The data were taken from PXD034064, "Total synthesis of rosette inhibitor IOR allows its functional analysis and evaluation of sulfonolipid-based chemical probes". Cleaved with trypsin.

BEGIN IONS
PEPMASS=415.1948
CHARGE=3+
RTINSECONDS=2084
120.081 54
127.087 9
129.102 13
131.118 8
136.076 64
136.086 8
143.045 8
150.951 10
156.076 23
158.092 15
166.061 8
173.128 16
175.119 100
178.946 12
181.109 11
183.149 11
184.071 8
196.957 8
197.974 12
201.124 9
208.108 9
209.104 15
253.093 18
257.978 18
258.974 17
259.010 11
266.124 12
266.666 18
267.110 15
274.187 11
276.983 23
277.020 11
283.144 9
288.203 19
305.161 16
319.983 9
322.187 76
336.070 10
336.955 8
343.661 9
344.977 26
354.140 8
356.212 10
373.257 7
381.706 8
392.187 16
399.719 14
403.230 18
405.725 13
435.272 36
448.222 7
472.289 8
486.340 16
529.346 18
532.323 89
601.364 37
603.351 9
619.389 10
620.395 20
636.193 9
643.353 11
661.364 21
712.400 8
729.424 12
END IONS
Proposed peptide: NDTDHEPLFR [99%]
Chemical formula: C53H78N16O19
Theoretical neutral mass: 1242.5629 Da
Precursor error: -0.3 ppm
Matched intensity: 40%
Bonds covered: 6 of 9
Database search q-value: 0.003
Neutral mass: 1242.563 Da
Order not fixed by the main ion series: N1-D4
Fragment ions: {"immonium F": 120.081, "y1-NH3": 158.092, "y1": 175.119, "y4^2": 266.666, "y2-NH3": 305.161, "y2": 322.187, "internal TDH": 354.140, "y6^2": 399.719, "y3": 435.272, "y7-H2O^2": 448.222, "y4": 532.323, "y5-H2O": 643.353, "y5": 661.364}